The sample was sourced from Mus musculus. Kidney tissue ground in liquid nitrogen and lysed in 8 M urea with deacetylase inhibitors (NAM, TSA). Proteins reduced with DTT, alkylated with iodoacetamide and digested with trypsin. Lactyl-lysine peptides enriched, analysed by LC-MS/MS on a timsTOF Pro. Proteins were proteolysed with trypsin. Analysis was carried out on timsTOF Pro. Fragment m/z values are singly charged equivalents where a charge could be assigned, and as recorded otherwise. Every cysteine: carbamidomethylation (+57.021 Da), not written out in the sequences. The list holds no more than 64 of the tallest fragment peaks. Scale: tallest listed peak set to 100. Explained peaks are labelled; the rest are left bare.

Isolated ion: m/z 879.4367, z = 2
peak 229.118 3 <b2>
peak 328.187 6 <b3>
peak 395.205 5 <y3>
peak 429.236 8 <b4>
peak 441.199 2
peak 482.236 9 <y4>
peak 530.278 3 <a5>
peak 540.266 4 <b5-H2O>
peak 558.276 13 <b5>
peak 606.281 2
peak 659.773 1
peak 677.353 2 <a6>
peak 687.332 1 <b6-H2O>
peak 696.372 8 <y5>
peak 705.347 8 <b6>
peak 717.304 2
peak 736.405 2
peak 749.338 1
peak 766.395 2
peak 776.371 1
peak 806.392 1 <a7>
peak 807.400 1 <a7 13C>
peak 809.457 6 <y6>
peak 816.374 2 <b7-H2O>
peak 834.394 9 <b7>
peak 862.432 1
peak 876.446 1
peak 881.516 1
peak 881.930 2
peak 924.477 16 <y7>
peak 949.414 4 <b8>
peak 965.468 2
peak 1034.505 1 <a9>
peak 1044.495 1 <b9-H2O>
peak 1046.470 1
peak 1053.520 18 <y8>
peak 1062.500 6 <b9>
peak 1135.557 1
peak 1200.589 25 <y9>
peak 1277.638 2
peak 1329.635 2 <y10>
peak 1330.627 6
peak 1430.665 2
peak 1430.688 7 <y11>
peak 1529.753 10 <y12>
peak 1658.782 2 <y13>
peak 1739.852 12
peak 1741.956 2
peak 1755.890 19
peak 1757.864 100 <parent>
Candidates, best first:
1. VEVTEFEDIK[hydroxyisobutyryl]SGYR - highly likely, 90%
PTMs: hydroxyisobutyrylation on K10
Calculated monoisotopic mass: 1756.8519 Da
Precursor error: +3.9 ppm
Share of listed intensity explained: 82%
Bonds covered: 11 of 13
Protein: Protein SET (Set, Q9EQU5)
Taxon: Mus musculus
Measured neutral mass: 1756.859 Da
Residues whose order the peaks leave open: G12-R14